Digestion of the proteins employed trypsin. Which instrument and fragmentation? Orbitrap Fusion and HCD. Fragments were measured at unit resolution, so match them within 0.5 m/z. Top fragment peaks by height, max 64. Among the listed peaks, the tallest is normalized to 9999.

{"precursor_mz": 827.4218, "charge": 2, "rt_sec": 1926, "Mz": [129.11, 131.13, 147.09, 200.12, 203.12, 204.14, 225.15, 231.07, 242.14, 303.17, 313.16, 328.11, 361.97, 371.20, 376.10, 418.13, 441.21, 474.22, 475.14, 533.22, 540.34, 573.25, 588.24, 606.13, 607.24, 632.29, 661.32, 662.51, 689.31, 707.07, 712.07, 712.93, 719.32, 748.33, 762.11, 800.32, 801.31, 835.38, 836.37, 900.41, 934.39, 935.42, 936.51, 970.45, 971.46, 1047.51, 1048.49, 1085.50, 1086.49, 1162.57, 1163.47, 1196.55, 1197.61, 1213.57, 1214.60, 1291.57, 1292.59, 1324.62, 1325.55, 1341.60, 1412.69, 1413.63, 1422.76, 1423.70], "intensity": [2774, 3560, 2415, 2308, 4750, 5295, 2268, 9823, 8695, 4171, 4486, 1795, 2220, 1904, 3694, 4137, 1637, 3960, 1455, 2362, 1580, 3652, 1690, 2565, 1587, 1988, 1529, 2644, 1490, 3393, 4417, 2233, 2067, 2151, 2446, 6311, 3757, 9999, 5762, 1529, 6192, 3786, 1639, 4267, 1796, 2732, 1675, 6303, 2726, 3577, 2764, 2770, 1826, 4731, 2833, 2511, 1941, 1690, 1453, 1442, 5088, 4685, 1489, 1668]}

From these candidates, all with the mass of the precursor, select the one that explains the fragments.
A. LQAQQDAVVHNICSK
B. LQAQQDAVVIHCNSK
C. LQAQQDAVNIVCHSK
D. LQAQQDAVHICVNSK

Option C: LQAQQDAVNIVCHSK.

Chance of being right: 0.99
Labelled peaks:
147.09: y1
371.20: y3
474.22: y4
573.25: y5
800.32: y7
970.45: y9
1085.50: y10
1213.57: y11
1341.60: y12
1412.69: y13
707.07: y13^2
242.14: b2
313.16: b3
441.21: b4
129.11: y1-H2O
1196.55: y11-NH3
1324.62: y12-NH3
225.15: b2-NH3
1162.57: b11-H2O
475.14: y4+i
801.31: y7+i
971.46: y9+i
1086.49: y10+i
1163.47: b11-H2O+i
1197.61: y11-NH3+i
1214.60: y11+i
1325.55: y12-NH3+i
1413.63: y13+i